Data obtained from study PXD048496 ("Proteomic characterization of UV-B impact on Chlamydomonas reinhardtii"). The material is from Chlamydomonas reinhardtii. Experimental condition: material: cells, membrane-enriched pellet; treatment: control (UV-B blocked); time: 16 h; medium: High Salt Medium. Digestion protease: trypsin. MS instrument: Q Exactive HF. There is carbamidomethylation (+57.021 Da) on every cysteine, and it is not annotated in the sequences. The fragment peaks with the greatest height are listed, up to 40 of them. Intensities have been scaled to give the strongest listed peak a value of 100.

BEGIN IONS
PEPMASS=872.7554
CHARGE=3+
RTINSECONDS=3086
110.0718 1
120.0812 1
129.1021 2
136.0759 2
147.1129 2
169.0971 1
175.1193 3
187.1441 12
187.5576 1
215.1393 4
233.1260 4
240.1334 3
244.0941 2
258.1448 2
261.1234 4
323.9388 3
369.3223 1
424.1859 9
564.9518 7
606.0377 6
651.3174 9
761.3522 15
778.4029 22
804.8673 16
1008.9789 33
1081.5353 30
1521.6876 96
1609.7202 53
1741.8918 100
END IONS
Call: TIVGTPYYLSPELCEDKPYNEK
Reliability: uncertain, 60%
Peak assignments: y1-H2O 129.1021 | imm. Y 136.0759 | y1 147.1129 | a2 187.1441 | b2 215.1393 | y2-H2O 258.1448 | internal PYY 424.1859 | y12(2+) 761.3522 | y6 778.4029 | y13(2+) 804.8673 | y12 1521.6876